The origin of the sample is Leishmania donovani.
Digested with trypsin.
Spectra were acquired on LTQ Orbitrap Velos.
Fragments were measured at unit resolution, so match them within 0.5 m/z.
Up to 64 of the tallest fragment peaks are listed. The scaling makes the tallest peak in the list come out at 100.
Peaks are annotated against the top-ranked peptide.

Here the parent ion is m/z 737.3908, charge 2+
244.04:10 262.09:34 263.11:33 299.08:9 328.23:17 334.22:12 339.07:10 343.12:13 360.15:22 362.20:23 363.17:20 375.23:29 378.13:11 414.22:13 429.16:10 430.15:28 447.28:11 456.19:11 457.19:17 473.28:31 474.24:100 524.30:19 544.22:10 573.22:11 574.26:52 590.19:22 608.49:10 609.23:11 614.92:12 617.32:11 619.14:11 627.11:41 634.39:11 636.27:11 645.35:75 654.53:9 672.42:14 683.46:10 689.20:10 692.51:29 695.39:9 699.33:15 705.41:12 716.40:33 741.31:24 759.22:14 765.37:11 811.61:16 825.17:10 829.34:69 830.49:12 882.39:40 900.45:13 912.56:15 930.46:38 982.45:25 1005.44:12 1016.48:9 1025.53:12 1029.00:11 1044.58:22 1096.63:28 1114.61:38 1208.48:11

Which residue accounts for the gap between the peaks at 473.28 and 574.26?
The observed gap, 100.98, agrees with the residue mass of threonine (T), 101.05.

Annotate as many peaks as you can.
343.12 y3-NH3+, 360.15 y3+, 430.15 b5+, 456.19 y4-NH3+, 473.28 y4+, 544.22 b6+, 574.26 y5+, 645.35 y6+, 699.33 y7-NH3+, 716.40 y7+, 741.31 b8-NH3+, 829.34 b9+ or y8+, 882.39 b10-H2O+, 900.45 b10+, 930.46 y9+, 1044.58 y10+, 1096.63 b12-H2O+, 1114.61 b12+

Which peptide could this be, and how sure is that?
SAAEANTLAATLNAR
Match probability: 0.99

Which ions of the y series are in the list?
y3, y4, y5, y6, y7, y9 and y10.